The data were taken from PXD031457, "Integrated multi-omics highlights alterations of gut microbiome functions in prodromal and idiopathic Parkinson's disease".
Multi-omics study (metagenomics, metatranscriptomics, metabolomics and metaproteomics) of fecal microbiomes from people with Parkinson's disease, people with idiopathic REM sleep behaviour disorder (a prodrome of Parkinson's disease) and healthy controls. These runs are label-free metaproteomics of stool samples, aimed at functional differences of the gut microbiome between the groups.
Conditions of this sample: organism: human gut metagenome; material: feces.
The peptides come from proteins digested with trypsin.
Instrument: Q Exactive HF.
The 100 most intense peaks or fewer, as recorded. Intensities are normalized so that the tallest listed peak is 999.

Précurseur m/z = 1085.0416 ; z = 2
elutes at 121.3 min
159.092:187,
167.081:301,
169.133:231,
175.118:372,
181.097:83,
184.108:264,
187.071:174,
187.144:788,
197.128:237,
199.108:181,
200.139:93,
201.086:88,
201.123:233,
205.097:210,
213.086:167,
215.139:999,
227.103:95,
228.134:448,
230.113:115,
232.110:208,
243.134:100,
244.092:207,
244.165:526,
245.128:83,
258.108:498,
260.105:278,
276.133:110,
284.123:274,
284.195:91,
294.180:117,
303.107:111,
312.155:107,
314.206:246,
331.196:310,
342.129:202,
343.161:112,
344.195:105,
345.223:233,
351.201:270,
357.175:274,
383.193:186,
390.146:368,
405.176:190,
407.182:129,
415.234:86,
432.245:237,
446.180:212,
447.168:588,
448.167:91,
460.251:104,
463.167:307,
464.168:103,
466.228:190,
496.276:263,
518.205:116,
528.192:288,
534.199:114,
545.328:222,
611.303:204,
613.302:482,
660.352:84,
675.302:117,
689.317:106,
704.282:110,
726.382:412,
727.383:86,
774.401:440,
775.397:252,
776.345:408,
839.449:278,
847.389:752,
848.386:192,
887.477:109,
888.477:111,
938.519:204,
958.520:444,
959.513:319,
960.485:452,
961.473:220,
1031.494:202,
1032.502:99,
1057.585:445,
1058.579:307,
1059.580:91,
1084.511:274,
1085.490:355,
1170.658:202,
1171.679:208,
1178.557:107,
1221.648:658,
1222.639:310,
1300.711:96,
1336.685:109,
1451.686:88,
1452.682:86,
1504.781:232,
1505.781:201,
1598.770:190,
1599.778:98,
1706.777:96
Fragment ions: 187.144 -> a2, 197.128 -> b2-H2O, 215.139 -> b2, 284.123 -> internal DPA, 294.180 -> y2, 314.206 -> b3, 351.201 -> y3, 357.175 -> internal VQE, 383.193 -> internal PADV, 405.176 -> internal QEF, 466.228 -> y4, 496.276 -> internal PADVI, 613.302 -> y5, 726.382 -> y6, 727.383 -> y6 isotope, 938.519 -> y8, 1221.648 -> y11, 1336.685 -> y12, 1451.686 -> y13, 1452.682 -> y13 isotope, 1598.770 -> y14, 1599.778 -> y14 isotope
First choice: TLVQEFDDPADVIIFDGFK
Probability correct: 99%
Mods: none | Formula: C101H149N21O32 | Calculated monoisotopic mass: 2168.0678 Da | Precursor error: +0.4 ppm | Cleavages seen: 12 of 18 | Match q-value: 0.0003 | Observed mass: 2168.069 Da | Order not shown by the fragments: T1-L2, Q4-E5, P9-D11, V12-I13, F18-K19